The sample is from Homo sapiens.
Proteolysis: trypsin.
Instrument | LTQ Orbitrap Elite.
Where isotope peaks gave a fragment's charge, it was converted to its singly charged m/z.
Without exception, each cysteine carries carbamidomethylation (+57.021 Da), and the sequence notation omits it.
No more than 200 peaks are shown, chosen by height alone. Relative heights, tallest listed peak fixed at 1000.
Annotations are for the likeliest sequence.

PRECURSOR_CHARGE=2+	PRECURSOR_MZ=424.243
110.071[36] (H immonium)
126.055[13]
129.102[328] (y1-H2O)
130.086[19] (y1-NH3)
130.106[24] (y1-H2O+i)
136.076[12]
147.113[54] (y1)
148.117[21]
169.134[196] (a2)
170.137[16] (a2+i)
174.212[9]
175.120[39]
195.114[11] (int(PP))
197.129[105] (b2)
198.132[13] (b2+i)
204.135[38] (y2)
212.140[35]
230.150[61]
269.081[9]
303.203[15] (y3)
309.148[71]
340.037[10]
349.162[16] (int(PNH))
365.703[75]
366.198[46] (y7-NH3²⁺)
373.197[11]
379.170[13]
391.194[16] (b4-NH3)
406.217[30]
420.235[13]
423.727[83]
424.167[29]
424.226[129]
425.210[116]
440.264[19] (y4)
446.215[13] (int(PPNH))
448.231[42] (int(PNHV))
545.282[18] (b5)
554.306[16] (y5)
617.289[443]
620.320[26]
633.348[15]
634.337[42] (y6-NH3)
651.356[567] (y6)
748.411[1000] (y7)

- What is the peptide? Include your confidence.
  VPPNHVGK (confidence 0.99)

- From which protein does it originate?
  Protein FAM98A (FAM98A, Q8NCA5), residues 182 to 189.

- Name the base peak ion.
  m/z 748.411, ion y7, the last 7 residues (PPNHVGK), charge 1+.